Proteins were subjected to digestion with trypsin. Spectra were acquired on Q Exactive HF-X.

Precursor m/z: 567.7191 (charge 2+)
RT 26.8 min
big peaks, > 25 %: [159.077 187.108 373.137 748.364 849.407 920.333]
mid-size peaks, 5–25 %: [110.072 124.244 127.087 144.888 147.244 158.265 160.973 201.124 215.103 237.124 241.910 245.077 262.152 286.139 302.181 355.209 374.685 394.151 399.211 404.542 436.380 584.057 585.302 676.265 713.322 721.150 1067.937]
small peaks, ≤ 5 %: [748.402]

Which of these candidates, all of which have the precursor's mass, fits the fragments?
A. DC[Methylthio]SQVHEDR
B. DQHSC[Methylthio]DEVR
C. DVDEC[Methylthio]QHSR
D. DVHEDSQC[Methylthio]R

Choose C, DVDEC[Methylthio]QHSR.

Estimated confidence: 0.99
Fragment ions: a2 187.108 | y7 920.333 | imm(H) 110.072 | y5 676.265 | y2 262.152 | b2 215.103 | y3 399.211 | y6-H2O++ 394.151
Another precursor seems to contribute: DAVTYTEHAK (2+, m/z 567.78): b3 286.139 | y3 355.209 | y5 585.302 | y6 748.364 | y7 849.407